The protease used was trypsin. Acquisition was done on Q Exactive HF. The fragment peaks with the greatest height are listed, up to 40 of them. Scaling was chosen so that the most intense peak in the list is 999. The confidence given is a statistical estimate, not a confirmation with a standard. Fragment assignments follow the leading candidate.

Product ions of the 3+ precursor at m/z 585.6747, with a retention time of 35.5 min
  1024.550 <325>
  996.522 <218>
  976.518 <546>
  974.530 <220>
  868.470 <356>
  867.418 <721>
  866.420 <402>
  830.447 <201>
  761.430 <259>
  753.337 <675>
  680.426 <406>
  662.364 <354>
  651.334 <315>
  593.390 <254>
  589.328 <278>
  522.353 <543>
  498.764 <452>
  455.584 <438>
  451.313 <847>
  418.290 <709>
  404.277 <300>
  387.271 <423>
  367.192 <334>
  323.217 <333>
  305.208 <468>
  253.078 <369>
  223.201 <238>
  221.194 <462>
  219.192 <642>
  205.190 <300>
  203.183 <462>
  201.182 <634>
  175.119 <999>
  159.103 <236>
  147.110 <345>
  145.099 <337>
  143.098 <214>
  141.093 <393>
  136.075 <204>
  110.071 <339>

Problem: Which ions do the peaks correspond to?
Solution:
| m/z | ion |
|---|---|
| 451.31 | y1+ |
| 976.52 | b7+ |
| 522.35 | y2+ |
| 680.43 | y4+ |
| 662.36 | b3+ |
| 404.28 | b1+ |
| 761.43 | b4+ |
| 593.39 | y3+ |
| 830.45 | b5-H2O+ |

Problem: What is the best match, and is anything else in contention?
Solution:
- [+304.2054]-VEEVSAGVSAAK[+304.2054] (99%)

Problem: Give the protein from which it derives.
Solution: CUB-domain containing protein (Q5ECI3), residues 62 to 73 (not unique: other genes encoding it, 1).